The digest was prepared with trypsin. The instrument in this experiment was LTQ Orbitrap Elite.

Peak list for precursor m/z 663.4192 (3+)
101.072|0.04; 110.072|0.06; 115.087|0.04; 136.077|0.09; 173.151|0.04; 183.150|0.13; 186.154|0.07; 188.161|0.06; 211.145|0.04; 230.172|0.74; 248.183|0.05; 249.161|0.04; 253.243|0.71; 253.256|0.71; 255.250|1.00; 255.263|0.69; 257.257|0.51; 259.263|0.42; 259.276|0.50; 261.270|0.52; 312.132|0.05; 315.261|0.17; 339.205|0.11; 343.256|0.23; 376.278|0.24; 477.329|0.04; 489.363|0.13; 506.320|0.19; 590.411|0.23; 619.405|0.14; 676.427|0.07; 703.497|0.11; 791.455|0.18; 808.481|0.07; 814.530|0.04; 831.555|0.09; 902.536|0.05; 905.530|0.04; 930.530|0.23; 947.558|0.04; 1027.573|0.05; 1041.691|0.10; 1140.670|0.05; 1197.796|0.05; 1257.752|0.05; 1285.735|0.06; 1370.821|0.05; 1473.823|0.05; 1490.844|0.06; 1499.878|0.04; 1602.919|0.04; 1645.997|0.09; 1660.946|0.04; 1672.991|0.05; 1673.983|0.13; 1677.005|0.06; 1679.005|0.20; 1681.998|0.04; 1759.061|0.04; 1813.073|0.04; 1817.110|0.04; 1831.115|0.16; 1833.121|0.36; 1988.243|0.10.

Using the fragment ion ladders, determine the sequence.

The uncharged mass of the precursor at m/z 663.4192 (3+) is 1987.236 Da.

y-ion ladder, read starting at the C-terminus, from H2O plus a proton (19.018):
y1 376.278: +357.260 = K(+229.16)
y2 489.363: +113.085 = L/I
y3 590.411: +101.048 = T
y4 703.497: +113.086 = L/I
y5 831.555: +128.058 = Q
y7 1041.691: +210.136 = a gap that fits L/I + P (order open)
y8 1197.796: +156.105 = R
y? 1645.997: +448.201 = a gap (residues unknown)
Whole peptide (MH+) minus the last y ion: 342.25 = L/I with the terminal +229.16

b ions read from the N-terminal end; the starting point is a proton (1.007):
b1 343.256: +342.249 = L/I with the terminal +229.16
b2 506.320: +163.064 = Y
b3 619.405: +113.085 = L/I
b4 676.427: +57.022 = G
b5 791.455: +115.028 = D
b6 947.558: +156.103 = R
b? 1499.878: +552.320 = a gap (residues unknown)
Step from the last b ion to MH+ less water: 470.35 = a gap that fits K(+229.16) + L/I (order open)

These singly charged ions give only part of the sequence: [+229.1629]-LYLGDR(210.136 Da)QLTLK[+229.1629]. Each L may be isoleucine.

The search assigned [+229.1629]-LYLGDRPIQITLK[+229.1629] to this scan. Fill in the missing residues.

Gap 210.136 -> PI (210.137)
Peptide mass: 1987.224 Da (calculated).

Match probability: 0.99
Peaks accounted for: Imm-Q = 101.07, Imm-Y = 136.08, tag ion = 230.17, a1 = 315.26, internal PIQ = 339.21, b1 = 343.26, y1 = 376.28, y2 = 489.36, b2 = 506.32, y3 = 590.41, b3 = 619.41, b4 = 676.43, y4 = 703.50, b5 = 791.46, y5-NH3 = 814.53, y5 = 831.56, b6-NH3 = 930.53, b6 = 947.56, y7 = 1041.69, b8-NH3 = 1140.67, y8 = 1197.80, b11 = 1499.88, y12 = 1646.00, prec = 1988.24